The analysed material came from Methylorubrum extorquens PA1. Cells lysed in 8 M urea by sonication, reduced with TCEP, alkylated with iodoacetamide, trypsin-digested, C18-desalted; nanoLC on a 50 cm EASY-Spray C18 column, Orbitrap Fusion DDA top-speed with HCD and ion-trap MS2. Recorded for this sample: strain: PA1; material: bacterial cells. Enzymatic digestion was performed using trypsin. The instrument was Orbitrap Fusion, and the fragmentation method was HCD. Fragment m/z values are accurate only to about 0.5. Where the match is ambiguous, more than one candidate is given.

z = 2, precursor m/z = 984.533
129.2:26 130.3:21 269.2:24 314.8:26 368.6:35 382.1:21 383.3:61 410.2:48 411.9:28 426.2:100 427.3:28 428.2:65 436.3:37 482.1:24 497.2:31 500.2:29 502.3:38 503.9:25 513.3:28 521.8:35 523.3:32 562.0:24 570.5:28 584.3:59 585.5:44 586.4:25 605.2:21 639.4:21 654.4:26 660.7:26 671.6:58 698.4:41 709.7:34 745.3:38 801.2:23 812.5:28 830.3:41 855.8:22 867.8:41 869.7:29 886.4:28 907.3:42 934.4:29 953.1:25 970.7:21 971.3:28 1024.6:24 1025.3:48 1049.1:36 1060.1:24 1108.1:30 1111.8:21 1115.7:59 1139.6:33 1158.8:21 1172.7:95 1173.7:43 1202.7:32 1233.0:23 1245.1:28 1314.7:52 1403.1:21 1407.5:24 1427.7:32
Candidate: EGGALLIAAGPEFAGPASLAR
Match confidence: high, 90%
Modifications: none
Theoretical neutral mass: 1967.0476 Da
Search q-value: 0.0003
Observed mass: 1967.051 Da
Interpreted peaks:
129.2 26 ?
130.3 21 ?
269.2 24 ?
314.8 26 ?
368.6 35 ?
382.1 21 ?
383.3 61 ?
410.2 48 b5-H2O+
411.9 28 ?
426.2 100 ?
427.3 28 ?
428.2 65 b5+
436.3 37 ?
482.1 24 ?
497.2 31 ?
500.2 29 ?
502.3 38 ?
503.9 25 ?
513.3 28 a6+
521.8 35 ?
523.3 32 b6-H2O+
562.0 24 ?
570.5 28 ?
584.3 59 ?
585.5 44 ?
586.4 25 ?
605.2 21 ?
639.4 21 ?
654.4 26 b7+
660.7 26 ?
671.6 58 y7+
698.4 41 ?
709.7 34 ?
745.3 38 ?
801.2 23 ?
812.5 28 ?
830.3 41 ?
855.8 22 ?
867.8 41 ?
869.7 29 ?
886.4 28 ?
907.3 42 ?
934.4 29 ?
953.1 25 ?
970.7 21 ?
971.3 28 ?
1024.6 24 ?
1025.3 48 ?
1049.1 36 ?
1060.1 24 ?
1108.1 30 ?
1111.8 21 ?
1115.7 59 y11+
1139.6 33 ?
1158.8 21 ?
1172.7 95 y12+
1173.7 43 y12+ isotope
1202.7 32 ?
1233.0 23 ?
1245.1 28 ?
1314.7 52 y14+
1403.1 21 ?
1407.5 24 ?
1427.7 32 y15+